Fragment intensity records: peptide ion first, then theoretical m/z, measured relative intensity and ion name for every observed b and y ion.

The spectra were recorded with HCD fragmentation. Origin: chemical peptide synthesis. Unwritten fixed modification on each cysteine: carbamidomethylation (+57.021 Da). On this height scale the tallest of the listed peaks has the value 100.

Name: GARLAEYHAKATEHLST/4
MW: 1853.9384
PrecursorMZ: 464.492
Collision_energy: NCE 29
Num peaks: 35
120.066 31 y1
129.066 1 b2
207.098 16 y2
235.148 1 b5(2+)
285.167 4 b3
299.669 1 b6(2+)
365.524 1 y10(3+)
390.212 1 b11(3+)
398.251 3 b4
419.879 3 y11(3+)
449.730 18 b8(2+)
457.241 1 y4
466.909 1 b13(3+)
469.288 8 b5
479.254 3 y9(2+)
485.249 9 b9(2+)
512.595 100 b14(3+)
547.783 5 y10(2+)
549.296 5 b10(2+)
550.290 30 b15(3+)
576.301 1 y15(3+)
579.301 26 b16(3+)
584.815 2 b11(2+)
598.331 30 b6
629.315 2 y11(2+)
635.339 1 b12(2+)
687.331 1 y6
693.836 1 y12(2+)
699.860 7 b13(2+)
758.368 1 y7
761.394 13 b7
768.389 17 b14(2+)
898.453 1 b8
899.466 1 y16(2+)
969.490 1 b9

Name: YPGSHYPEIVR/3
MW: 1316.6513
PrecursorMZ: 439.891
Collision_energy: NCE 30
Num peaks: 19
175.119 12 y1
261.123 2 b2
271.622 7 b5(2+)
274.187 5 y2
307.187 36 y5(2+)
387.271 14 y3
388.719 5 y6(2+)
457.248 10 y7(2+)
500.764 7 y8(2+)
516.314 14 y4
529.275 20 y9(2+)
542.236 26 b5
577.801 64 y10(2+)
613.367 100 y5
705.299 2 b6
776.430 28 y6
913.489 3 y7
1000.521 1 y8
1057.542 3 y9

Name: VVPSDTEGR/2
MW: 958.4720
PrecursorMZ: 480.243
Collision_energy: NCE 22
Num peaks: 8
199.144 11 b2
232.140 1 y2
381.175 100 y7(2+)
430.709 1 y8(2+)
462.231 1 y4
577.258 1 y5
664.290 1 y6
761.342 28 y7

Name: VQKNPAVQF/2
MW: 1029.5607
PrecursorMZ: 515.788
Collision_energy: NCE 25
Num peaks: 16
166.086 43 y1
228.134 61 b2
294.145 57 y2
319.685 14 b6(2+)
356.229 5 b3
369.219 19 b7(2+)
393.213 12 y3
433.248 53 b8(2+)
466.253 14 y8(2+)
470.272 19 b4
561.303 21 y5
638.362 43 b6
675.346 8 y6
737.430 88 b7
803.441 100 y7
931.500 17 y8

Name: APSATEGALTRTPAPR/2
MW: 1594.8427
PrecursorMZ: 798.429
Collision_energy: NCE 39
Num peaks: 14
169.097 51 b2
175.119 55 y1
256.129 64 b3
272.172 28 y2
327.166 24 b4
440.262 57 y4
520.304 100 y10(2+)
541.309 28 y5
670.868 11 y13(2+)
714.384 11 y14(2+)
762.910 40 y15(2+)
1055.548 14 b11
1156.596 11 b12
1324.686 33 b14

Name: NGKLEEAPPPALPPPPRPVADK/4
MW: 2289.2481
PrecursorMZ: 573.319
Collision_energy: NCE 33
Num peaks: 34
147.113 13 y1
262.140 1 y2
300.167 3 b3
326.191 1 y9(3+)
333.177 1 y3
336.172 3 b6(2+)
343.203 5 y6(2+)
358.542 4 y10(3+)
371.690 7 b7(2+)
413.251 4 b4
420.217 11 b8(2+)
440.256 15 y8(2+)
452.266 8 y13(3+)
468.743 3 b9(2+)
484.617 44 y14(3+)
488.782 26 y9(2+)
516.968 30 y15(3+)
529.298 7 y5
537.309 100 y10(2+)
542.293 4 b5
593.851 5 y11(2+)
653.367 6 b19(3+)
671.336 10 b6
677.896 18 y13(2+)
726.422 35 y14(2+)
742.373 59 b7
774.948 2 y15(2+)
782.452 4 y7
839.426 3 b8
879.505 12 y8
976.557 16 y9
1073.610 32 y10
1104.568 1 b11
1186.694 1 y11

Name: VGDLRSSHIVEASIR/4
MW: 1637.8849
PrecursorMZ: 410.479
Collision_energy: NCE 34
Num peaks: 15
157.097 2 b2
175.119 32 y1
288.203 4 y2
375.235 13 y3
426.720 9 b8(2+)
446.272 48 y4
456.597 5 y12(3+)
462.767 2 y8(2+)
483.262 8 b9(2+)
513.946 12 y14(3+)
575.315 87 y5
674.383 100 y6
715.373 9 b7
787.467 17 y7
852.432 7 b8

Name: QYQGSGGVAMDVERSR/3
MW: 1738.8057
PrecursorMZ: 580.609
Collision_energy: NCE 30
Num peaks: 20
175.119 2 y1
209.630 2 y3(2+)
262.151 1 y2
292.129 8 b2
323.685 9 y5(2+)
381.199 2 y6(2+)
418.252 2 y3
420.188 2 b3
446.719 2 y7(2+)
482.237 9 y8(2+)
531.772 5 y9(2+)
560.282 11 y10(2+)
588.793 31 y11(2+)
632.309 20 y12(2+)
646.363 6 y5
660.820 100 y13(2+)
724.849 48 y14(2+)
761.390 1 y6
806.381 10 y15(2+)
963.468 1 y8

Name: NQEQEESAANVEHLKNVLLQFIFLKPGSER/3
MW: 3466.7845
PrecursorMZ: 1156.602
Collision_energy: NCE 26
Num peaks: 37
175.119 20 y1
243.109 65 b2
372.151 37 b3
500.210 25 b4
545.268 100 y5
629.253 27 b5
673.363 41 y6
717.909 7 y12(2+)
758.295 16 b6
786.447 22 y7
911.422 7 b16(2+)
916.364 12 b8
933.515 51 y8
945.054 12 y16(2+)
960.956 19 b17(2+)
1017.498 13 b18(2+)
1046.599 29 y9
1074.040 25 b19(2+)
1134.647 24 y19(2+)
1184.181 14 y20(2+)
1193.668 26 y10
1211.604 22 b21(2+)
1241.203 13 y21(2+)
1268.146 30 b22(2+)
1276.721 32 y22(2+)
1312.240 25 y23(2+)
1321.726 24 y11
1341.680 12 b23(2+)
1355.756 35 y24(2+)
1398.222 18 b24(2+)
1420.277 20 y25(2+)
1434.810 18 y12
1462.269 16 b25(2+)
1484.798 24 y26(2+)
1547.894 11 y13
1548.828 24 y27(2+)
1613.349 15 y28(2+)

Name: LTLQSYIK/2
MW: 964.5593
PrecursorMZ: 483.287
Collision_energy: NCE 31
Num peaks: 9
147.113 48 y1
215.139 46 b2
260.197 22 y2
376.221 10 y6(2+)
423.260 6 y3
510.292 35 y4
638.351 41 y5
751.435 100 y6
852.483 61 y7

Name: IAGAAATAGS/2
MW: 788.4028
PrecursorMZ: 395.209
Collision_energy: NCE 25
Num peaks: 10
106.050 88 y1
163.071 100 y2
185.128 53 b2
234.108 10 y3
242.150 12 b3
313.187 14 b4
335.156 11 y4
384.224 13 b5
455.261 13 b6
556.309 17 b7